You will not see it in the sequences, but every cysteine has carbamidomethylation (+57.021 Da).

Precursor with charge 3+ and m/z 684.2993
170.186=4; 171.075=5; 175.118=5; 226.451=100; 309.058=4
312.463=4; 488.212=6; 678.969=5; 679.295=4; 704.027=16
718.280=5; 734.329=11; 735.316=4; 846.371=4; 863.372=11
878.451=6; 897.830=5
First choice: SGRCPCKENVEGNLCDR
Posterior probability: 0.90
Molecular formula: C78H131N29O30S3 | Error: -0.9 ppm | Share of listed intensity explained: 23% | Bond coverage: 6 of 16 | Organism: Homo sapiens | Measured neutral mass: 2049.876 Da
Ions assigned: 175.118 = y1 | 488.212 = b8++ | 679.295 = b12-NH3++ | 718.280 = b6 | 734.329 = y6 | 846.371 = b7 | 863.372 = y7

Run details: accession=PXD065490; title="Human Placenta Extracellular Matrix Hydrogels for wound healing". The biological material was derived from Homo sapiens. Conditions of this sample: material: decellularized placental extracellular matrix. Proteins were cut into peptides with trypsin. The spectra were recorded on Orbitrap Exploris 480.